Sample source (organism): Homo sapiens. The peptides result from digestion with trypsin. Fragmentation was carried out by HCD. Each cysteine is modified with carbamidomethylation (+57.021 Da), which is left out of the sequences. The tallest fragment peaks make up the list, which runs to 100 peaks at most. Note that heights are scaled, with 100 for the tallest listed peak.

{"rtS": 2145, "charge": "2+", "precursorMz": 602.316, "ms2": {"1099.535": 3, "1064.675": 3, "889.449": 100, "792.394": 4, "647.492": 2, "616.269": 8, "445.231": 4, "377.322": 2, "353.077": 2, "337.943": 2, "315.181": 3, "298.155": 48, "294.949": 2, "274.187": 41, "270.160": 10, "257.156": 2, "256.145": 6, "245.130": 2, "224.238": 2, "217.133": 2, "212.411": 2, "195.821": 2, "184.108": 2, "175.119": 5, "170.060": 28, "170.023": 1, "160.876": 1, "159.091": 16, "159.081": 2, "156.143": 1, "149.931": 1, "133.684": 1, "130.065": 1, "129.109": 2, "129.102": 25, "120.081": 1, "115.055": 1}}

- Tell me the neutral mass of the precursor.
  The m/z less the proton mass (1.00728), all multiplied by 2, is 1202.617 Da.

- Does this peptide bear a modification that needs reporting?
  No, none.

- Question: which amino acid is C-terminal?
  Arginine (R)

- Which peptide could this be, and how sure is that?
  1) WKPFQQDVR (confidence 95%)

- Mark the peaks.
  175.119: y1 +R; 274.187: y2 +V; 792.394: y6; 889.449: y7 +P; 445.231: y7++; 315.181: b2 +WK; 298.155: b2-NH3; 217.133: internal PF-CO; 245.130: internal PF; 616.269: internal PFQQD; 120.081: immonium F; 159.091: immonium W

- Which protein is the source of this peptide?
  DNA helicase MCM9 (MCM9, Q9NXL9), residues 248 to 256.

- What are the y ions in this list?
  y1, y2, y6 and y7.